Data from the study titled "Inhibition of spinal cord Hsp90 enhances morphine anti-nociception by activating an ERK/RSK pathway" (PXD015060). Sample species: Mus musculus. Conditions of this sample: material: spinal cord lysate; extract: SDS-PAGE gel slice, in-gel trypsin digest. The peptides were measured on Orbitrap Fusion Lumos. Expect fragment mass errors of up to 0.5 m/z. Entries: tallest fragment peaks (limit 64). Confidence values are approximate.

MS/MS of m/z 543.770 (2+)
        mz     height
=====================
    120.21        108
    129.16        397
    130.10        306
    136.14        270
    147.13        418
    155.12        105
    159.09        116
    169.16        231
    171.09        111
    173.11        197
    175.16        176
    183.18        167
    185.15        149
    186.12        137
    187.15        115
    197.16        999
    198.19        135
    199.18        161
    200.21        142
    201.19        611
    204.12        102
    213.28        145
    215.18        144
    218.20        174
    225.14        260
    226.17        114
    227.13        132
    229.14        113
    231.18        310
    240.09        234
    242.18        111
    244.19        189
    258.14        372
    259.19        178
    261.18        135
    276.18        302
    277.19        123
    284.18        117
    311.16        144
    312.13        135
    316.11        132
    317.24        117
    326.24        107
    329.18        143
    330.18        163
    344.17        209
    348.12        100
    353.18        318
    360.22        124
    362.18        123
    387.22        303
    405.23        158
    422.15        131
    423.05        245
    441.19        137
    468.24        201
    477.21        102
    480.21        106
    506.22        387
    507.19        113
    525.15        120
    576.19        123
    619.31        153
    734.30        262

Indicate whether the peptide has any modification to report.
Yes. To be listed: ammonia loss on the N-terminus.

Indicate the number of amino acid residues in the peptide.
The peptide has 9 residues.

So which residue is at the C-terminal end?
K, that is, lysine.

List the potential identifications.
- (-nh3)-QLQDLTEEK (confident, 99%)

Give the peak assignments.
129.16 is y1-H2O, 147.13 is y1, 197.16 is a2, 225.14 is b2, 258.14 is y2-H2O, 276.18 is y2, 353.18 is b3, 387.22 is y3-H2O, 405.23 is y3, 468.24 is b4, 506.22 is y4, 507.19 is y4 isotope, 619.31 is y5, 734.30 is y6

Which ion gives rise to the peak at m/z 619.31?
The annotation at m/z 619.31 is y5, which stands for the last 5 residues (LTEEK), charge 1+.

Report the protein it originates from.
ERC protein 2 (Erc2, Q6PH08), residues 512 to 520.

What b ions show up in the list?
b2, b3 and b4.

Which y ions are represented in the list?
y1, y2, y3, y4, y5 and y6.